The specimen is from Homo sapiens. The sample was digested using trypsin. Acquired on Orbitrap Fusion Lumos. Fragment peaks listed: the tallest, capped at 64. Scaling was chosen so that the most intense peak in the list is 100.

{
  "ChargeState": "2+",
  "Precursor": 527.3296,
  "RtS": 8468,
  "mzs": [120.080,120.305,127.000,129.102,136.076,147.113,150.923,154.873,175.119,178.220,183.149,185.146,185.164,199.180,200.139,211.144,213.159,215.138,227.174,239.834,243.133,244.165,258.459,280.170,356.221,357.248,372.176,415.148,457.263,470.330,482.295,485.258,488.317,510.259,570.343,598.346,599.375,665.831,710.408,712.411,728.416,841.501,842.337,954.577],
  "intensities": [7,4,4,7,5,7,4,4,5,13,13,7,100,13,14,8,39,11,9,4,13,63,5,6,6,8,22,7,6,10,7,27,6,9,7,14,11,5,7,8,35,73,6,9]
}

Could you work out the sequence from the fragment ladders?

The neutral mass calculated from the precursor m/z 527.3296 and charge 2+ is 1052.645 Da.

From the C-terminus, the y series, with water plus one proton (19.018) as its origin:
y1 147.113: +128.095 = K
y2 244.165: +97.052 = P
y3 357.248: +113.083 = L/I
y4 470.330: +113.082 = L/I
y5 599.375: +129.045 = E
y6 728.416: +129.041 = E
y7 841.501: +113.085 = L/I
y8 954.577: +113.076 = L/I
Spacing between the final y ion and MH+: 99.07 = V

Calculated mass 1052.648 Da; matched peptide VLLEELLPK. Telling L from I takes more than these masses.

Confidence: 0.99
Matched peaks: y1 147.113 | y2 244.165 | y3 357.248 | y4 470.330 | y5 599.375 | y6 728.416 | y7 841.501 | y8 954.577 | b2 213.159 | y1-H2O 129.102 | y6-H2O 710.408 | a2 185.164 | int(LP-CO) 183.149 | int(LL-CO) 199.180 | int(LP) 211.144 | int(LE-CO) 215.138 | int(LL) 227.174 | int(LE) 243.133 | int(LEE) 372.176 | int(LLEE) 485.258